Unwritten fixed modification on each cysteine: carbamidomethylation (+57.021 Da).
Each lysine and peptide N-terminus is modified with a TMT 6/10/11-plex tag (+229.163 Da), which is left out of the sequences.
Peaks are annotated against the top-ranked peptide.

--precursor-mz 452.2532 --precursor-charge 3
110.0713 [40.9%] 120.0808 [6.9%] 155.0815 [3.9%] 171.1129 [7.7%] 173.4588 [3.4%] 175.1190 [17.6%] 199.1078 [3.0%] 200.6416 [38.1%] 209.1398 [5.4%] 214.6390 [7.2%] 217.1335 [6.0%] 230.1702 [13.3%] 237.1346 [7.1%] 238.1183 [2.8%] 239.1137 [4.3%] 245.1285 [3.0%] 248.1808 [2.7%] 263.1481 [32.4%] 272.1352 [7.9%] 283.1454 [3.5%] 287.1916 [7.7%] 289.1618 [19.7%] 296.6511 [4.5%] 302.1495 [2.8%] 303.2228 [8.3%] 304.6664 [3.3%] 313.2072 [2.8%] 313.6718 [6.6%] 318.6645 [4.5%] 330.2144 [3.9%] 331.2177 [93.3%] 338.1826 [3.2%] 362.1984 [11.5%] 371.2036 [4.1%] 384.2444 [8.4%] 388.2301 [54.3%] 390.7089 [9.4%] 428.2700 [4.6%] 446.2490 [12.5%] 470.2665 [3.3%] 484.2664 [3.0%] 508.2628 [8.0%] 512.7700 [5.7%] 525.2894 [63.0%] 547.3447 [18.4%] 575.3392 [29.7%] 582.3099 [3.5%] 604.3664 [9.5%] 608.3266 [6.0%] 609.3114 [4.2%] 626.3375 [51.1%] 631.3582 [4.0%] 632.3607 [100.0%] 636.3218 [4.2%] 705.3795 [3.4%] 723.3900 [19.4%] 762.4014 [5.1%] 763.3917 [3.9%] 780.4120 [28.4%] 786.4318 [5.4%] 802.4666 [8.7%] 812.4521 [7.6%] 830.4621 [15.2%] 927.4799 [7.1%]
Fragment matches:
* 175.1190 = y1
* 289.1618 = y2
* 388.2301 = y3
* 525.2894 = y4
* 263.1481 = y4(2+)
* 626.3375 = y5
* 313.6718 = y5(2+)
* 723.3900 = y6
* 362.1984 = y6(2+)
* 780.4120 = y7
* 390.7089 = y7(2+)
* 927.4799 = y8
* 512.7700 = y9(2+)
* 331.2177 = b1
* 428.2700 = b2
* 575.3392 = b3
* 632.3607 = b4
* 830.4621 = b6
* 484.2664 = b7(2+)
* 272.1352 = y2-NH3
* 371.2036 = y3-NH3
* 508.2628 = y4-NH3
* 608.3266 = y5-H2O
* 609.3114 = y5-NH3
* 304.6664 = y5-H2O(2+)
* 705.3795 = y6-H2O
* 762.4014 = y7-H2O
* 763.3917 = y7-NH3
* 812.4521 = b6-H2O
* 582.3099 = b9-NH3(2+)
* 303.2228 = a1
* 547.3447 = a3
* 604.3664 = a4
* 802.4666 = a6
* 446.2490 = precursor-H2O(3+)
* 155.0815 = internal GP
* 171.1129 = internal PT-CO
* 199.1078 = internal PT
* 209.1398 = internal HV-CO
* 217.1335 = internal PF-CO
* 237.1346 = internal HV
* 239.1137 = internal TH
* 245.1285 = internal PF
* 302.1495 = internal PFG
* 338.1826 = internal THV
* 110.0713 = Imm-H
* 120.0808 = Imm-F
* 230.1702 = intact tag
Top hit: TPFGPTHVNR 0.99
Formula: C58[13C]4H96N17[15N]O16; Theoretical neutral mass: 1353.7356 Da; Bond coverage: 9 of 9; Measured neutral mass: 1353.738 Da; Order not shown by the fragments: none

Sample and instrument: The sample analysed here came from Homo sapiens. The sample: material: sperm from semen; clinical group: normal. The digest was prepared with trypsin. Spectra from Orbitrap Fusion, fragmentation method HCD.